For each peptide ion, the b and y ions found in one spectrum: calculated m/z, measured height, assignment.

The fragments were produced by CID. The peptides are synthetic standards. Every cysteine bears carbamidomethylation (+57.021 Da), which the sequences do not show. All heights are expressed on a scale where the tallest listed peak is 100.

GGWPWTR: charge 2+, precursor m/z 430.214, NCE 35
175.119	2	y1
276.167	2	y2
280.153	12	y4^2
301.130	48	b3
373.193	29	y5^2
398.182	4	b4
401.703	7	y6^2
462.246	4	y3
559.299	100	y4
584.262	1	b5
685.309	2	b6
745.378	2	y5
802.399	1	y6

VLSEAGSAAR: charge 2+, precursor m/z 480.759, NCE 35
175.119	2	y1
213.160	24	b2
231.127	1	y5^2
246.156	2	y2
300.192	4	b3
317.193	4	y3
331.167	1	y7^2
374.683	8	y8^2
404.225	6	y4
429.234	6	b4
431.225	3	y9^2
461.247	32	y5
500.271	11	b5
532.284	19	y6
557.293	3	b6
644.325	2	b7
661.326	8	y7
715.362	2	b8
748.358	100	y8
786.399	2	b9
861.442	2	y9

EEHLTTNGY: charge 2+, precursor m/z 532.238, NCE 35
182.081	73	y1
239.103	100	y2
255.121	1	b4^2
259.092	3	b2
353.146	28	y3
356.169	1	b6^2
396.151	17	b3
403.196	1	y7^2
413.190	4	b7^2
441.701	34	b8^2
454.193	39	y4
467.717	3	y8^2
509.235	74	b4
555.241	25	y5
610.283	67	b5
668.325	10	y6
711.331	30	b6
805.384	8	y7
825.374	93	b7
882.395	98	b8
934.427	2	y8

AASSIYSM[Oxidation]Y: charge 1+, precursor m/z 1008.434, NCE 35
317.146	1	b4
329.117	16	y2
416.149	22	y3
430.230	6	b5
579.212	100	y4
593.293	28	b6
680.325	14	b7
692.296	20	y5
779.328	16	y6
827.360	42	b8
866.360	27	y7
937.397	2	y8

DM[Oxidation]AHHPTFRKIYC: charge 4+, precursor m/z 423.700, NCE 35
179.048	10	y1
236.086	1	b4^2
247.135	1	y5^3
263.070	5	b2
269.447	1	b7^3
292.149	1	y4^2
296.158	1	y6^3
304.616	7	b5^2
318.469	1	b8^3
334.107	1	b3
342.112	2	y2
353.142	1	b6^2
362.192	56	y8^3
370.200	1	y5^2
370.503	1	b9^3
403.666	43	b7^2
407.878	100	y9^3
413.201	1	b10^3
450.896	1	b11^3
453.564	36	y10^3
455.196	1	y3
471.166	11	b4
494.258	4	y7^2
505.250	12	b12^3
526.255	9	y12^3
542.784	43	y8^2
555.251	1	b9^2
583.291	1	y4
608.225	8	b5
611.313	10	y9^2
619.298	1	b10^2
675.840	1	b11^2
679.843	1	y10^2
705.277	1	b6
715.362	1	y11^2
739.392	1	y5
806.325	1	b7
886.460	1	y6
953.393	1	b8
987.508	1	y7
1084.561	1	y8

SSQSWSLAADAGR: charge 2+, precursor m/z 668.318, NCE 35
232.140	8	y2
303.130	25	b3
303.178	25	y3
337.185	1	y7^2
390.162	10	b4
418.204	47	y4
473.741	2	y9^2
489.242	63	y5
517.257	2	y10^2
560.279	79	y6
576.241	35	b5
581.286	19	y11^2
624.802	4	y12^2
663.273	1	b6
673.363	27	y7
760.395	100	y8
776.357	16	b7
847.394	20	b8
918.432	18	b9
946.474	29	y9
1033.458	41	b10
1033.506	41	y10
1104.496	6	b11
1161.517	7	b12
1161.565	7	y11

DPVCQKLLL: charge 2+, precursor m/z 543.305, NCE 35
213.087	1	b2
245.186	11	y2
312.155	6	b3
358.270	2	y3
364.673	2	b6^2
387.731	1	y6^2
421.215	22	b7^2
437.265	8	y7^2
472.186	4	b4
477.758	100	b8^2
485.791	5	y8^2
486.365	8	y4
600.245	4	b5
614.424	6	y5
728.340	6	b6
774.454	18	y6
841.424	33	b7
873.523	3	y7
954.508	18	b8
970.575	1	y8

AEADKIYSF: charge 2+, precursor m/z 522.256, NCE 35
166.086	15	y1
201.087	36	b2
253.118	32	y2
258.127	1	b5^2
272.124	7	b3
329.184	1	y5^2
387.151	5	b4
396.200	1	b7^2
416.182	16	y3
422.216	3	y7^2
439.716	4	b8^2
486.737	3	y8^2
515.246	4	b5
529.266	1	y4
628.330	18	b6
657.361	6	y5
772.388	19	y6
791.393	50	b7
843.425	100	y7
878.425	36	b8
972.467	1	y8

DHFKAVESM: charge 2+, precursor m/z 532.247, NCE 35
150.058	2	y1
237.090	40	y2
253.093	75	b2
264.632	1	b4^2
300.150	2	b5^2
349.685	3	b6^2
366.133	8	y3
400.162	38	b3
414.206	13	b7^2
457.722	43	b8^2
465.201	5	y4
474.734	67	y8^2
536.238	1	y5
599.294	8	b5
664.333	28	y6
698.362	37	b6
811.402	100	y7
827.405	61	b7
914.437	15	b8

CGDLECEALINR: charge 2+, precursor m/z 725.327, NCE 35
218.059	4	b2
289.162	41	y2
333.086	37	b3
358.208	1	y6^2
402.246	52	y3
438.224	2	y7^2
446.170	12	b4
502.745	2	y8^2
515.330	47	y4
559.287	3	y9^2
575.213	30	b5
586.367	42	y5
616.801	2	y10^2
645.311	2	y11^2
715.410	45	y6
735.244	5	b6
864.286	18	b7
875.440	100	y7
935.323	31	b8
1004.483	67	y8
1048.407	52	b9
1117.567	23	y9
1161.491	55	b10
1232.594	11	y10
1275.534	12	b11
1289.615	2	y11

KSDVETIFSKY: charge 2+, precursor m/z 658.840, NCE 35
216.134	27	b2
280.140	1	b5^2
310.176	22	y2
329.184	1	y5^2
331.161	10	b3
387.206	1	b7^2
397.208	21	y3
430.230	10	b4
444.229	3	y7^2
504.256	3	b9^2
544.277	42	y4
551.277	1	y9^2
559.272	64	b5
568.303	39	b10^2
657.361	1	y5
660.320	1	b6
758.408	23	y6
773.404	65	b7
887.451	23	y7
920.472	91	b8
986.519	20	y8
1007.504	100	b9
1101.546	18	y9
1135.599	22	b10
1188.578	54	y10

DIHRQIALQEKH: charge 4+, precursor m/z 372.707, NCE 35
138.410	2	y3^3
142.589	1	y2^2
156.077	100	y1
181.096	1	y4^3
183.592	8	b3^2
207.111	1	y3^2
217.450	1	b5^3
218.790	3	y5^3
229.118	15	b2
242.470	4	y6^3
271.140	3	y4^2
284.172	9	y2
316.519	87	b8^3
322.850	1	y8^3
325.672	30	b5^2
327.682	12	y5^2
363.201	17	y6^2
366.177	1	b3
413.214	24	y3
419.743	11	y7^2
444.918	5	b11^3
458.265	6	y11^3
474.275	41	b8^2
483.772	10	y8^2
522.278	4	b4
538.304	10	b9^2
541.273	14	y4
561.823	11	y9^2
602.825	5	b10^2
630.352	1	y10^2
650.337	5	b5
654.357	12	y5
686.894	1	y11^2
725.394	5	y6
763.421	1	b6
834.458	3	b7
838.478	1	y7
947.542	1	b8
966.537	1	y8
1075.601	1	b9

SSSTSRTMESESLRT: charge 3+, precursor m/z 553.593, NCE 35
175.071	4	b2
195.129	1	y3^2
238.645	1	y4^2
262.103	1	b3
276.167	5	y2
303.166	1	y5^2
346.682	5	y6^2
354.170	1	b7^2
363.151	2	b4
389.251	12	y3
411.204	5	y7^2
419.690	6	b8^2
450.183	2	b5
476.283	37	y4
484.211	34	b9^2
527.248	29	y9^2
527.727	29	b10^2
592.248	19	b11^2
605.298	15	y10^2
605.325	15	y5
606.284	7	b6
635.764	9	b12^2
648.814	37	y11^2
692.306	23	b13^2
692.357	23	y6
699.338	45	y12^2
707.332	15	b7
742.854	100	y13^2
770.357	75	b14^2
786.370	5	y14^2
821.400	10	y7
838.372	4	b8
952.440	1	y8
967.415	3	b9
1053.488	1	y9
1054.447	1	b10
1183.490	1	b11
1270.522	1	b12